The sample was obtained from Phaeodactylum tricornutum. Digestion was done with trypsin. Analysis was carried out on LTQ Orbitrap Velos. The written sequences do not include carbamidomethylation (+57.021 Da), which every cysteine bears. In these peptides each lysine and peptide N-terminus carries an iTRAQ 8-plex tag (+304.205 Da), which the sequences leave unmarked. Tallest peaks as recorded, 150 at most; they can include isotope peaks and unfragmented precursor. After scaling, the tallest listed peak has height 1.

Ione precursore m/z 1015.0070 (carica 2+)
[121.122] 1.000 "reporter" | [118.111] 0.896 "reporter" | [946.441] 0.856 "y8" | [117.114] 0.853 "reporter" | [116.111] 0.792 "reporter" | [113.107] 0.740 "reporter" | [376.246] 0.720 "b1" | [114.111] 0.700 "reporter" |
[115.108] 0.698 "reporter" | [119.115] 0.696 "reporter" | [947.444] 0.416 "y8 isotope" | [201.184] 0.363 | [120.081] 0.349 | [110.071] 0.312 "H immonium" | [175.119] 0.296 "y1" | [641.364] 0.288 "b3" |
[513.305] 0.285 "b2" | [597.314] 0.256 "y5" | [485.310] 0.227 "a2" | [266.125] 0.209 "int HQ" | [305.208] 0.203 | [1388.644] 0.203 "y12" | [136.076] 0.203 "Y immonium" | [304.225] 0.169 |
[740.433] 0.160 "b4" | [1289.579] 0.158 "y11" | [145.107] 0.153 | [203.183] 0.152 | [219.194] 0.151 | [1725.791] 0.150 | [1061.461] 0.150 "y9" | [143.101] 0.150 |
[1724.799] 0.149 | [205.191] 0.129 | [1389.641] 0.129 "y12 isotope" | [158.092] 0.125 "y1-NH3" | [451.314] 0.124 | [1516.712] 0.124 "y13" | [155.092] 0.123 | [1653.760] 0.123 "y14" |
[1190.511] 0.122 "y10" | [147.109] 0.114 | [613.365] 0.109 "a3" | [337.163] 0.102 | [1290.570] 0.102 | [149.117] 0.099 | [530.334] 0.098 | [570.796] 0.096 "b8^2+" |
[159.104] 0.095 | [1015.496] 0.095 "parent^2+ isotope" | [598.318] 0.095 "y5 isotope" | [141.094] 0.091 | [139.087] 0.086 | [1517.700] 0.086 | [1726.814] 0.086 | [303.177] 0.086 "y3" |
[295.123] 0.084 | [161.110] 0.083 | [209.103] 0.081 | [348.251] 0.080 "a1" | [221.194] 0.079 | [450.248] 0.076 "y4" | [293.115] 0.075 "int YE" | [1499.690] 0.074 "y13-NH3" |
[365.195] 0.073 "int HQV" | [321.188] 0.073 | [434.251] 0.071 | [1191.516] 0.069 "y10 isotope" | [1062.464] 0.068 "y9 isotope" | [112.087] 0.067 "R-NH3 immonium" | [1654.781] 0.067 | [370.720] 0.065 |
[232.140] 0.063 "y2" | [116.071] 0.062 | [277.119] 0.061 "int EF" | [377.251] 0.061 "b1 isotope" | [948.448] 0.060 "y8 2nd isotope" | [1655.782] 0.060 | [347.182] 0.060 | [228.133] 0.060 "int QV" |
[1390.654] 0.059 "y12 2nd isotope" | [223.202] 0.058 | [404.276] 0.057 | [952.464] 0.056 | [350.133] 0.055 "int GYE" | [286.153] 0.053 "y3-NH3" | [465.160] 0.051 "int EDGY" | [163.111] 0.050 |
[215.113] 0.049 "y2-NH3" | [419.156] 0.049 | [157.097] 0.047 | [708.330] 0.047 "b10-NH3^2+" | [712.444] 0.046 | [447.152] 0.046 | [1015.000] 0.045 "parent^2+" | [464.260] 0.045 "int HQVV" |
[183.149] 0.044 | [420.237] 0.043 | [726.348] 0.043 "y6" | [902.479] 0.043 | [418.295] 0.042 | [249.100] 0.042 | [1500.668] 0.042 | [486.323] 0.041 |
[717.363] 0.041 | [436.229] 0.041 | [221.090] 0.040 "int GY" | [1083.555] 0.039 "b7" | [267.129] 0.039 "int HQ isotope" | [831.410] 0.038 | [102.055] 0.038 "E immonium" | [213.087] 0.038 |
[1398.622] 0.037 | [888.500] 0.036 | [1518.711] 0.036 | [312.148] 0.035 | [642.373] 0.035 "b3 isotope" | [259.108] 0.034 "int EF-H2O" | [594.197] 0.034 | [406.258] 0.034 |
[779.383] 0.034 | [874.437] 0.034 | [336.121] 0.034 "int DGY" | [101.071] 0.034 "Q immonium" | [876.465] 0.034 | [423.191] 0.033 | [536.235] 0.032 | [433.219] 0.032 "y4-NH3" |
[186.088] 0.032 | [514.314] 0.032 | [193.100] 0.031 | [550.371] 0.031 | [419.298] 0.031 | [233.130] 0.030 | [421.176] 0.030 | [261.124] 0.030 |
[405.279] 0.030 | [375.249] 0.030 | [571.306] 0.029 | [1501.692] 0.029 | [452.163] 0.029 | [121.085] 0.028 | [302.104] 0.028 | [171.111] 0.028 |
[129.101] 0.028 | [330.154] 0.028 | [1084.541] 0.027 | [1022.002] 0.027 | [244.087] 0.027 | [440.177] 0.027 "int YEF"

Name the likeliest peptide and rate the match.
1) AHQVVEDGYEFFAGR | firm, 99%

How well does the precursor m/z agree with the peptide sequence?
The calculated m/z comes out at 1015.0077, for an error of -0.7 ppm.

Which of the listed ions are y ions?
y1, y2, y3, y4, y5, y6, y8, y9, y10, y11, y12, y13 and y14.

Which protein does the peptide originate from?
Serine/threonine-protein phosphatase (PTTT1_LOCUS54805, A0A8J9SKH5), residues 242 to 256; number of other genes with the same peptide: 1.